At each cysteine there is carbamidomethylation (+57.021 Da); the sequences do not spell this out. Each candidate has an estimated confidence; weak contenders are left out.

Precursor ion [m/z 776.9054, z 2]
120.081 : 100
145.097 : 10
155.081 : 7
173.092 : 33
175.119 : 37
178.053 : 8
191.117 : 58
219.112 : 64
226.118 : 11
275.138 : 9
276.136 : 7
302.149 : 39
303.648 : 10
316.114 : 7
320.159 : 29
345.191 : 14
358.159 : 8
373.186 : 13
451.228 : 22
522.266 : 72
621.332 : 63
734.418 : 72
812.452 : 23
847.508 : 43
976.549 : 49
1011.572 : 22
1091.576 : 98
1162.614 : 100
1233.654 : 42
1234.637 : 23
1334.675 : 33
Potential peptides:
  FATAADELLVAFER (99%)
Modified residues: none
Elemental formula: C71H109N17O22
Intensity explained: 89%
Cleavages seen: 11 of 13
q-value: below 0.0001
Protein: Adenylosuccinate lyase (RAM_46505, A0A9R0P7W0)
Position in protein: 164-177
Peak labels:
120.081 : 100 "immonium F"
145.097 : 10 "int AT-CO"
155.081 : 7 "int AT-H2O"
173.092 : 33 "int AT"
175.119 : 37 "y1"
178.053 : 8 "none"
191.117 : 58 "a2"
219.112 : 64 "b2"
226.118 : 11 "none"
275.138 : 9 "none"
276.136 : 7 "none"
302.149 : 39 "b3-H2O"
303.648 : 10 "none"
316.114 : 7 "int ADE"
320.159 : 29 "b3"
345.191 : 14 "none"
358.159 : 8 "int DEL"
373.186 : 13 "b4-H2O"
451.228 : 22 "y3"
522.266 : 72 "y4"
621.332 : 63 "y5"
734.418 : 72 "y6"
812.452 : 23 "none"
847.508 : 43 "y7"
976.549 : 49 "y8"
1011.572 : 22 "none"
1091.576 : 98 "y9"
1162.614 : 100 "y10"
1233.654 : 42 "y11"
1234.637 : 23 "none"
1334.675 : 33 "y12"

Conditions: The sample was taken from Amycolatopsis mediterranei S699. Sample conditions: material: cells. Digested with trypsin. Instrument used: Q Exactive.